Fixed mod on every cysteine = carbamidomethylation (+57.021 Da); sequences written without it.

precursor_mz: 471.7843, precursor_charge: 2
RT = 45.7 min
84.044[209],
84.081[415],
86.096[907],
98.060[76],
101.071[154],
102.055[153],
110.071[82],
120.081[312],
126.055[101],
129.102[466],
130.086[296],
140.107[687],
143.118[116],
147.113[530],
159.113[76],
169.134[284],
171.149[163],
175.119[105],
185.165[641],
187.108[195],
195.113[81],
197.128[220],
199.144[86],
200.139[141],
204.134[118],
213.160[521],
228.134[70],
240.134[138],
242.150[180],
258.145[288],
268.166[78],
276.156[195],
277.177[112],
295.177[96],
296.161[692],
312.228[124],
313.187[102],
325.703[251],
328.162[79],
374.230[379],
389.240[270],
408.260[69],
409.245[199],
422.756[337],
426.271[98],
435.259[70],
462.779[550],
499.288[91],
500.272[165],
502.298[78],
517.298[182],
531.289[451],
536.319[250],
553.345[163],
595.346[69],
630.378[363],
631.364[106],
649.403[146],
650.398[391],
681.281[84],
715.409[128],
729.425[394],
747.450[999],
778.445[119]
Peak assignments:
y1	147.11
y2	276.16
y3	389.24
y4	517.30
y5	630.38
b2	313.19
b3	426.27
y1-H2O	129.10
y1-NH3	130.09
y2-H2O	258.15
y4-H2O	499.29
y4-NH3	500.27
b2-H2O	295.18
b2-NH3	296.16
b3-H2O	408.26
b3-NH3	409.25
b4-H2O	536.32
b5-H2O	649.40
b6-H2O	778.45
a1	101.07
prec-H2O²⁺	462.78
internal-LQ	242.15
immonium E-H2O	84.04
immonium K-NH3	84.08
immonium L/I	86.10
immonium E	102.06
Matches: {"QK[+56.0262]LQLEK": "good, 90%"}
Modifications: propionylation on K2
Formula: C42H75N11O13
Precursor mass error: -0.6 ppm
Intensity explained: 46%
Backbone bonds with an ion: 5 of 6
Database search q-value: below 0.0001

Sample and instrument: The study covers Escherichia coli and Homo sapiens. Proteolytic enzyme: trypsin. Tandem mass spectra were obtained on Orbitrap Eclipse by means of HCD fragmentation.